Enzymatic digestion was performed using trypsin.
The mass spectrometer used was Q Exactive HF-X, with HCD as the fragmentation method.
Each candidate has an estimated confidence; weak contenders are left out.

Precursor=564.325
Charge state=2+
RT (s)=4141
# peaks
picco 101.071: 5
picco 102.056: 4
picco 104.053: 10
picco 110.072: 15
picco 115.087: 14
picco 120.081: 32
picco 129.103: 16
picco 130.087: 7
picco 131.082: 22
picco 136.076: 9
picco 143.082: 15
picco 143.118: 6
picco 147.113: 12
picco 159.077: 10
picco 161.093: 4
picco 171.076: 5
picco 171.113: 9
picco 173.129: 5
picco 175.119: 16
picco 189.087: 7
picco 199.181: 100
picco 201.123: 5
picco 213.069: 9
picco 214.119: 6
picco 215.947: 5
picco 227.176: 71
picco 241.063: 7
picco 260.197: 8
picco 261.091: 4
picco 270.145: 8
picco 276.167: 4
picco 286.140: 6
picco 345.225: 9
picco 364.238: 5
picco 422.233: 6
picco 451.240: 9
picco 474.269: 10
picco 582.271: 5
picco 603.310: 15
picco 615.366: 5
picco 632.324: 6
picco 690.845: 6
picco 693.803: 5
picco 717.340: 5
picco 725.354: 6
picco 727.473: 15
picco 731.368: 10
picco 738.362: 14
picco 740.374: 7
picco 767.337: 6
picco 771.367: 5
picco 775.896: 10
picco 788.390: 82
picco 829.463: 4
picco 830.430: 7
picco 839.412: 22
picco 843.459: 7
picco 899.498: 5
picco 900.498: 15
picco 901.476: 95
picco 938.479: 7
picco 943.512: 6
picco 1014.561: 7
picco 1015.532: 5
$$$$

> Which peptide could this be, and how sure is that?
LLLGQEEGLR (very high, 99%)

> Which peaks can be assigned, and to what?
101.071 (Imm-Q), 102.056 (Imm-E), 143.118 (int(LG-CO)), 171.113 (int(LG)), 175.119 (y1), 199.181 (a2), 227.176 (b2), 345.225 (y3), 451.240 (y8++), 474.269 (y4), 603.310 (y5), 731.368 (y6), 771.367 (y7-NH3), 788.390 (y7), 901.476 (y8), 1014.561 (y9)

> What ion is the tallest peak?
m/z 199.181 is labelled a2, which refers to the first 2 residues (LL), charge 1+, minus CO.

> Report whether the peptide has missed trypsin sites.
No, none.

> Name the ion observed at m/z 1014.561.
Identity of m/z 1014.561: y9 - the last 9 residues (LLGQEEGLR), charge 1+.

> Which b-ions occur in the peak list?
b2.